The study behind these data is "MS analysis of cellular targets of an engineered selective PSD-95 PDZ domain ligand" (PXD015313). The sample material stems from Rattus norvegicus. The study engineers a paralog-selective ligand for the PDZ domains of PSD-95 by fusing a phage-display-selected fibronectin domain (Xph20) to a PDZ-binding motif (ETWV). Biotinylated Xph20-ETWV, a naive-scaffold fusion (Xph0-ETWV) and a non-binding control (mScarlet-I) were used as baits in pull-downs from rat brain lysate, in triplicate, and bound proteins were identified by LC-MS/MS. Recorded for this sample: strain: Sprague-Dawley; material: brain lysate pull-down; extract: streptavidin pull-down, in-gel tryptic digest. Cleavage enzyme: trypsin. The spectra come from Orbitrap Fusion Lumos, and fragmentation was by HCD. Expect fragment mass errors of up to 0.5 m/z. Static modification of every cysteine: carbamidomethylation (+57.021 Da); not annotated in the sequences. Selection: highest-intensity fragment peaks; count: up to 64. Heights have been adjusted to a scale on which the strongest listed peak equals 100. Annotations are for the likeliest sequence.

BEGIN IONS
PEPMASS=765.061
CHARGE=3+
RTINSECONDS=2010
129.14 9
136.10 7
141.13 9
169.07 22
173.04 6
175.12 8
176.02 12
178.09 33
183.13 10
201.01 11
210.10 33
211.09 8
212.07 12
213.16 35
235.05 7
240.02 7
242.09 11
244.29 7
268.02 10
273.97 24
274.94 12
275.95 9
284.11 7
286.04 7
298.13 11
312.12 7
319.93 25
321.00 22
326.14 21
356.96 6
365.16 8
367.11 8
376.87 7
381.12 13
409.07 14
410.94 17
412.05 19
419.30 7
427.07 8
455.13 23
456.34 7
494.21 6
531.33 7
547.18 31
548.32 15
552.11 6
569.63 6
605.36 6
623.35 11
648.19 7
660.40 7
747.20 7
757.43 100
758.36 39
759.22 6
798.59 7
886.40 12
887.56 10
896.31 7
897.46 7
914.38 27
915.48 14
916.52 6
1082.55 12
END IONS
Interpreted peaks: y1 at 175.12, y5 at 547.18, y6 at 660.40, y7 at 757.43, y8 at 886.40, b4^2 at 210.10, b9 at 914.38, b11 at 1082.55, b9-18 at 896.31, b9-17 at 897.46, y5 13C at 548.32, y7 13C at 758.36, b9 13C at 915.48
Candidates:
1. KDSSQTPAVPAPDLEPIPSTSR - 99%
Modified residues: none
Monoisotopic mass: 2292.1598 Da
Matched intensity: 35%
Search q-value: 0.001
Source protein: Multiple PDZ domain protein (Mpdz, O55164)
Residues: 1569-1590
Neutral mass: 2292.161 Da
Stretches of unproven order: K1-S4, Q5-V9, P10-A11, P12-L14, P18-S21